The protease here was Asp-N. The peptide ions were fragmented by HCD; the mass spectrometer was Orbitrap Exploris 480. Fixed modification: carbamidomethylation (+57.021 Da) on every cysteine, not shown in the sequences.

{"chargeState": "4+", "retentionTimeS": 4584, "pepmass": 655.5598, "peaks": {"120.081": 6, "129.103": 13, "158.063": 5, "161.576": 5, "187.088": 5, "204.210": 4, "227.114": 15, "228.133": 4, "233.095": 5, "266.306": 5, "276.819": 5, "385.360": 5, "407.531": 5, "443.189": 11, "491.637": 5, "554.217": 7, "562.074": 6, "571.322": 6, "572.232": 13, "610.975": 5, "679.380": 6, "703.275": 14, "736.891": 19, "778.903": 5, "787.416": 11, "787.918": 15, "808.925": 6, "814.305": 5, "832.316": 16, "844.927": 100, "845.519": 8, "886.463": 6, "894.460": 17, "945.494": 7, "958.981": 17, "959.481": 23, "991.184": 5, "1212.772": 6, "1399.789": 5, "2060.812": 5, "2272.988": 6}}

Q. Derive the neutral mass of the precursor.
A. 2618.210 Da. Working: subtract the proton mass 1.00728 from the m/z, then multiply by 4.

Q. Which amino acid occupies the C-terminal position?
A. A = alanine.

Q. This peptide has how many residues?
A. It has 23 residues.

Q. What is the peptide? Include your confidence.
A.
1. DSRVIVSETRTLDTDVEMESEHA | 0.99

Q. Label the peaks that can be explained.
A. y2 at 227.114 | y4 at 443.189 | y5-H2O at 554.217 | b5 at 571.322 | y5 at 572.232 | b12^2 at 679.380 | y6 at 703.275 | b13^2 at 736.891 | b14-NH3^2 at 778.903 | b14^2 at 787.416 | b14^2 13C at 787.918 | y7-H2O at 814.305 | y7 at 832.316 | b15^2 at 844.927 | b8 at 886.463 | b16^2 at 894.460 | b17^2 at 958.981 | b17^2 13C at 959.481

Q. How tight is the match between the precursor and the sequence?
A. Theoretical m/z = 655.5605, thus error = -1.1 ppm.

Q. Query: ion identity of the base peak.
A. The annotation at m/z 844.927 is b15^2, which stands for the first 15 residues (DSRVIVSETRTLDTD), charge 2+.

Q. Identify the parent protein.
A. Uncharacterized protein LOC113501333 (LOC113501333, A0A7E5WC01), residues 412 to 434.

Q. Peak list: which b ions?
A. b5, b8, b12, b13, b14, b15, b16 and b17.